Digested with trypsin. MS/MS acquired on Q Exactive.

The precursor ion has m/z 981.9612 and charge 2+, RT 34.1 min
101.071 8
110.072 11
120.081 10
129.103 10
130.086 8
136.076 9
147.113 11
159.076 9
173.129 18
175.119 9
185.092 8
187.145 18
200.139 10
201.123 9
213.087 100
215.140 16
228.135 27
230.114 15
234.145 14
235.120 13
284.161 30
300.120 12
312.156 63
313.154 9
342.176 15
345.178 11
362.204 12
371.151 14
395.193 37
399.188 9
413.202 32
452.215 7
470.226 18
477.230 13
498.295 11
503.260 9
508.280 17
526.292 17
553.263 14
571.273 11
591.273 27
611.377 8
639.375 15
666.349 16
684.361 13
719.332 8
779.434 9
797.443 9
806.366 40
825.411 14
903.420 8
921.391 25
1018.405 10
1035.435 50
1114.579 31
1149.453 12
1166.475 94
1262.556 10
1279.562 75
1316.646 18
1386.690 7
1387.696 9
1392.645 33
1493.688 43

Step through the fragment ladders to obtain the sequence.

The precursor is at m/z 981.9612, its charge is 2+, and its neutral mass is 1961.908 Da.

y series, read from the C-terminus, starting from water plus a proton (19.018):
y1 147.113: +128.095 = K
y2 234.145: +87.032 = S
y3 362.204: +128.059 = Q
y4 477.230: +115.026 = D
y5 591.273: +114.043 = N
y6 719.332: +128.059 = Q
y7 806.366: +87.034 = S
y8 921.391: +115.025 = D
y9 1035.435: +114.044 = N
y10 1166.475: +131.040 = M
y11 1279.562: +113.087 = L/I
y12 1392.645: +113.083 = L/I
y13 1493.688: +101.043 = T
MH+ - last y ion: 469.23 = unidentified residues

b-ion ladder, read starting at the N-terminus, from a single proton (1.007):
b2 159.076: +158.069 = a mass that would fit A + S, or G + T
b? 470.226: +311.150 = unidentified residues
b? 571.273: +101.047 = T
b? 684.361: +113.088 = L/I
b? 797.443: +113.082 = L/I

So far the sequence reads <gap 158.069><gap 311.150>TLLMNDSQNDQSK, with masses in place of the unread parts. L stands for leucine or isoleucine, which have the same mass.

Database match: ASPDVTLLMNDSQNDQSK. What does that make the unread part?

158.069: AS, 158.069 by calculation
311.150: PDV, 311.148 by calculation
Total: 1961.900 Da calculated, 1961.908 Da from the precursor.

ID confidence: very strong
Fragment ions:
101.071,immonium Q
129.103,y1-H2O
130.086,y1-NH3
147.113,y1
159.076,b2
173.129,VT-CO internal
185.092,SP internal
187.145,TL-CO internal
201.123,VT internal
213.087,PD internal
215.140,TL internal
228.135,a3
234.145,y2
300.120,SPD internal
312.156,PDV internal
345.178,y3-NH3
362.204,y3
399.188,SPDV internal
413.202,PDVT internal
452.215,b5-H2O
470.226,b5
477.230,y4
553.263,b6-H2O
571.273,b6
591.273,y5
639.375,PDVTLL internal
666.349,b7-H2O
684.361,b7
719.332,y6
779.434,b8-H2O
797.443,b8
806.366,y7
921.391,y8
1018.405,y9-NH3
1035.435,y9
1149.453,y10-NH3
1166.475,y10
1279.562,y11
1392.645,y12
1493.688,y13